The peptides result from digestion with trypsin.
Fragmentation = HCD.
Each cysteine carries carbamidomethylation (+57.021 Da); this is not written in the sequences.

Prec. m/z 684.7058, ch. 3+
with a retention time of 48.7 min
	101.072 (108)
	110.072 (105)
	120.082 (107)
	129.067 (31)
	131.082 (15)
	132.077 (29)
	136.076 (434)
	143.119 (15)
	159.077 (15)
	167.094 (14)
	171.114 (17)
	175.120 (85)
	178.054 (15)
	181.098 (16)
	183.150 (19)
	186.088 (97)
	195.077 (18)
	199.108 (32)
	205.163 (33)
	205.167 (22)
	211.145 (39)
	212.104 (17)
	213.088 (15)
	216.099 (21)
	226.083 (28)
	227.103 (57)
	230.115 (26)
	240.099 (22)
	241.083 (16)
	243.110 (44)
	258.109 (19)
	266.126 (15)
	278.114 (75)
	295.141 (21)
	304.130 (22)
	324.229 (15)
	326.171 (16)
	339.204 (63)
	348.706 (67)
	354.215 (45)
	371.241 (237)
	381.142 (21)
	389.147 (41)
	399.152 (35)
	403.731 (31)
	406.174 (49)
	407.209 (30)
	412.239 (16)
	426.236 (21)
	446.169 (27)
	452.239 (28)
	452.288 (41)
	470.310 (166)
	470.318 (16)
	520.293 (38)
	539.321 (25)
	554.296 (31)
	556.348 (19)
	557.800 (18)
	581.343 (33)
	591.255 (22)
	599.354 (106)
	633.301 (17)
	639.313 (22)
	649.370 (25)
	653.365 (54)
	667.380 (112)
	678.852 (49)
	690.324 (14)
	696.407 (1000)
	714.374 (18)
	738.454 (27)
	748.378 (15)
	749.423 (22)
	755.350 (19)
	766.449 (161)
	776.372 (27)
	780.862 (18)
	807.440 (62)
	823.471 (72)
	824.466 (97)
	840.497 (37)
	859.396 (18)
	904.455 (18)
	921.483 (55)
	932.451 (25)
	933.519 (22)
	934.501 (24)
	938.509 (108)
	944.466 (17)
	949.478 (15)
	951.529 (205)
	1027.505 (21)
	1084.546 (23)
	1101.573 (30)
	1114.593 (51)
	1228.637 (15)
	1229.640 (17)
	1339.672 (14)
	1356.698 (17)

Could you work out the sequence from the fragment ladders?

Neutral precursor mass: 2051.096 Da, from m/z 684.7058 at charge 3+.

Stepping through the y ions from the C-terminus, beginning from water plus a proton (19.018):
y1 175.120: +156.102 = R
y3 371.241: +196.121 = a gap that could be P + V
y4 470.310: +99.069 = V
y5 599.354: +129.044 = E
y6 696.407: +97.053 = P
y7 824.466: +128.059 = Q
y8 938.509: +114.043 = N
y9 1101.573: +163.064 = Y
y10 1229.640: +128.067 = Q
What is left from the last y ion to MH+: 822.46 = a gap of unknown composition

The b-ion series, read from the N-terminus, with a start of 1.007 (one proton):
b2 211.145: +210.138 = a gap that could be L/I + P
b3 324.229: +113.084 = L/I
b4 452.288: +128.059 = Q
b5 539.321: +87.033 = S
b6 667.380: +128.059 = Q
b7 766.449: +99.069 = V
b8 823.471: +57.022 = G
b9 951.529: +128.058 = Q
b10 1114.593: +163.064 = Y
b11 1228.637: +114.044 = N
b12 1356.698: +128.061 = Q

These singly charged ions give only part of the sequence: <210.138>LQSQVGQYNQPEV<196.121>R. Mass does not tell L from I, so L stands for either.

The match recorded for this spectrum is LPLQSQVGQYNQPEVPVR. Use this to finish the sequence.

210.138: LP, 210.137 by calculation
196.121: PV, 196.121 by calculation
The peptide's calculated mass is 2051.080 Da.

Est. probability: 0.98
What each peak is:
Imm-Q: 101.072
Imm-Y: 136.076
y1: 175.120
a2: 183.150
internal-GQ: 186.088
internal-PE-28: 199.108
b2: 211.145
internal-QS: 216.099
internal-PE: 227.103
internal-NQ: 243.110
internal-YN: 278.114
b3: 324.229
internal-PEV: 326.171
internal-PLQ: 339.204
y6^2: 348.706
y3-17: 354.215
y3: 371.241
y7-18^2: 403.731
internal-QYN: 406.174
internal-PLQS: 426.236
b4: 452.288
y4: 470.310
b5: 539.321
internal-PLQSQ: 554.296
y5-18: 581.343
y5: 599.354
b6-18: 649.370
internal-PLQSQV: 653.365
b6: 667.380
y6: 696.407
a7: 738.454
b7-17: 749.423
b7: 766.449
y7-17: 807.440
b8: 823.471
y7: 824.466
y16^2: 921.483
b9-18: 933.519
b9-17: 934.501
y8: 938.509
b9: 951.529
y9-17: 1084.546
y9: 1101.573
b10: 1114.593
b11: 1228.637
y10: 1229.640
b12-17: 1339.672
b12: 1356.698